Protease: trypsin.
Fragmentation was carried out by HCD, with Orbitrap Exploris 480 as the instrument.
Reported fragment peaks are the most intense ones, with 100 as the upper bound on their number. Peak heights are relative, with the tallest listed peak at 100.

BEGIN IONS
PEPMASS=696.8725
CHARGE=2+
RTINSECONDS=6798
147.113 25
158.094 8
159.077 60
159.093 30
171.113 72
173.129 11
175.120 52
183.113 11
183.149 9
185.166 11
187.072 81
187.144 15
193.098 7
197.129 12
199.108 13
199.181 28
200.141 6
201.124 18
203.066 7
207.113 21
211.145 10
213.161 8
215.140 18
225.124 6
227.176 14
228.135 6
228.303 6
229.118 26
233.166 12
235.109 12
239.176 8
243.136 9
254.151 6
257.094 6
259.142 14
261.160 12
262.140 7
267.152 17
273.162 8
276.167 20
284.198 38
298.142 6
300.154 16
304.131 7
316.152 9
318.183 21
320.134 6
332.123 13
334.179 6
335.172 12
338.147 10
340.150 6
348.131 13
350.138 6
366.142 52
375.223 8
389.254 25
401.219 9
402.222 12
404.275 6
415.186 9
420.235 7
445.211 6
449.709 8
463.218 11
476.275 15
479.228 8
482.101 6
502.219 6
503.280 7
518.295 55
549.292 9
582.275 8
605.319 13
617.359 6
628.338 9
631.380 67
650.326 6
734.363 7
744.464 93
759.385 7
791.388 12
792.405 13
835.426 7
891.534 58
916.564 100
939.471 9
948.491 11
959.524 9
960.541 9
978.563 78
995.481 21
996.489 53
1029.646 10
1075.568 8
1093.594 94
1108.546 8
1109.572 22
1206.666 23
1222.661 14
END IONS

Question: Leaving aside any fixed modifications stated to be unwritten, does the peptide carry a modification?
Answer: No.

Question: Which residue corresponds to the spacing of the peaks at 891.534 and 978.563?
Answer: Peak-to-peak difference 87.029; matches serine (S), residue mass 87.032.

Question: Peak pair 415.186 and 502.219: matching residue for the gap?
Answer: Here the gap is 87.033, a match for serine (S) with its residue mass of 87.032.

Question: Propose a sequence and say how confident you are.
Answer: GELDSFLIEITR
Est. probability: 99%

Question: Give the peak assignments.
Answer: 175.12 y1, 276.17 y2, 389.25 y3, 518.30 y4, 631.38 y5, 744.46 y6, 891.53 y7, 978.56 y8, 1093.59 y9, 1206.67 y10, 187.07 b2, 300.15 b3, 415.19 b4, 502.22 b5, 158.09 y1-NH3, 259.14 y2-NH3, 159.08 a2, 187.14 internal IT-CO, 197.13 internal IT-H2O, 199.18 internal LI-CO, 201.12 internal LD-CO, 203.07 internal DS, 207.11 internal SF-CO, 215.14 internal IT, 225.12 internal EL-H2O, 227.18 internal LI, 229.12 internal LD, 233.17 internal FL-CO, 235.11 internal SF, 243.14 internal EL, 261.16 internal FL, 298.14 internal LDS-H2O, 316.15 internal LDS, 332.12 internal DSF-H2O, 350.14 internal DSF, 463.22 internal LDSF

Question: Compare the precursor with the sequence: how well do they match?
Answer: Taking 696.8721 as the calculated m/z, the error equals +0.6 ppm.

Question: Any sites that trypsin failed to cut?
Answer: No missed sites.